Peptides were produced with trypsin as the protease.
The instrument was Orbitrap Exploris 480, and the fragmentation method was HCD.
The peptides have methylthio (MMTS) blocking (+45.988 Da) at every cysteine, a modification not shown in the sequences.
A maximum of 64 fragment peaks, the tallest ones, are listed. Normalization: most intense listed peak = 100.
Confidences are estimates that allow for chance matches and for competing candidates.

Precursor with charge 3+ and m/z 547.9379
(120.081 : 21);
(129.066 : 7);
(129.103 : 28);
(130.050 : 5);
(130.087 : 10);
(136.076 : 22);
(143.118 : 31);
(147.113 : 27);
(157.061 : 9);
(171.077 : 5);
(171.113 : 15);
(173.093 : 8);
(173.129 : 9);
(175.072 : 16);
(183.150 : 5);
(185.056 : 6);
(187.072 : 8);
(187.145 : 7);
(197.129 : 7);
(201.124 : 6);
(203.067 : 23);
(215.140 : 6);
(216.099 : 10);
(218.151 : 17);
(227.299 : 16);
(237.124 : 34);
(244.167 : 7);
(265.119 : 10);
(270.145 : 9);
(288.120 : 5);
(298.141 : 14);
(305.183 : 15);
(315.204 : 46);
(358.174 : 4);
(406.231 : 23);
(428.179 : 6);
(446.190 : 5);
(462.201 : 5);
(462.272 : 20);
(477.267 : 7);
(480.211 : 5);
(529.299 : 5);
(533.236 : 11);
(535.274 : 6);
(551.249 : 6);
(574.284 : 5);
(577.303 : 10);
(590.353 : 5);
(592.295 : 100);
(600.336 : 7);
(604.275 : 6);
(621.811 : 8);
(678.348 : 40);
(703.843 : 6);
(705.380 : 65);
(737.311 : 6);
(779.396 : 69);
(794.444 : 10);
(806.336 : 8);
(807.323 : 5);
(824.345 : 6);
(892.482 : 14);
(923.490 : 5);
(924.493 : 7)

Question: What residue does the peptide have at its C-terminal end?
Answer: Lysine (K)

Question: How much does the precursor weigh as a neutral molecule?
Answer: 1640.792 Da, the result of (m/z minus 1.00728) times 3.

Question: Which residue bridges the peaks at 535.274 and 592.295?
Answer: Observed difference: 57.021. Matching residue: glycine (G). Residue mass: 57.021.

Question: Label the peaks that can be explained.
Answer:
mz,ion
147.113,y1
218.151,y2
305.183,y3
406.231,y4
535.274,y5
592.295,y6
705.380,y7
265.119,b2
480.211,b4
551.249,b5
737.311,b7
824.345,b8
129.103,y1-H2O
130.087,y1-NH3
201.124,y2-NH3
574.284,y6-H2O
462.201,b4-H2O
533.236,b5-H2O
604.275,b6-H2O
806.336,b8-H2O
807.323,b8-NH3
237.124,a2
143.118,int. LG-CO
171.113,int. LG
173.093,int. TA
175.072,int. DS-CO
185.056,int. DS-H2O
187.072,int. AD
203.067,int. DS
216.099,int. NT
288.120,int. GET
358.174,int. NTAA
136.076,immonium Y

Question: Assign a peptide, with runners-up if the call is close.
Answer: {"TYNTAADSLLGETSAK": 0.99}